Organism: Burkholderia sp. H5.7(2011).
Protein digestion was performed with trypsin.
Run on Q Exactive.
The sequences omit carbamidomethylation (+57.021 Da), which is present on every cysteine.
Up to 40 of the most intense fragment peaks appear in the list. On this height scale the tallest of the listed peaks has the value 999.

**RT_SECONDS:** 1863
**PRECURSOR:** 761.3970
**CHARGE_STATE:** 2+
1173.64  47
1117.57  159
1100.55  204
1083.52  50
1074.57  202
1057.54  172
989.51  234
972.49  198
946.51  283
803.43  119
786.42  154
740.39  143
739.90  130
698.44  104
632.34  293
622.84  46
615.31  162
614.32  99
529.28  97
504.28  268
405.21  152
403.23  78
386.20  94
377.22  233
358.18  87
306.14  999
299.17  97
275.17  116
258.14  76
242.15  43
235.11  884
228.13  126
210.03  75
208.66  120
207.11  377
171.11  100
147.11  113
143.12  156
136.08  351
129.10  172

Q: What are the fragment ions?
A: y1 +K = 147.11, y2 +Q = 275.17, y3 +Q = 403.23, y4 +T = 504.28, y5 +Q = 632.34, y6 +K[Carbamyl] = 803.43, y7 +W = 989.51, y8 +Q = 1117.57, b2 +YA = 235.11, b3 +A = 306.14, b4 +V = 405.21, y1-H2O = 129.10, y2-NH3 = 258.14, y3-NH3 = 386.20, y5-H2O = 614.32, y5-NH3 = 615.31, y6-NH3 = 786.42, y7-NH3 = 972.49, y8-NH3 = 1100.55, a2 = 207.11, a4 = 377.22, AV-CO internal = 143.12, AV internal = 171.11, VQ internal = 228.13, AAV internal = 242.15, AVQ internal = 299.17, immonium Y = 136.08

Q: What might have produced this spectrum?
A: {"YAAVQWK[Carbamyl]QTQQK": "probable, 90%"}

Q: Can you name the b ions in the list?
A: b2, b3 and b4.

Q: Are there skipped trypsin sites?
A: There are none.

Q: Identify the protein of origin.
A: Type VI secretion system tube protein Hcp (VL15_33135, A0A0J5WGT5, Burkholderia cepacia), residues 132 to 143; number of other genes with the same peptide: 3.

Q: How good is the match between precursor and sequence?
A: Since the calculated m/z is 761.3941, the error works out to +3.9 ppm.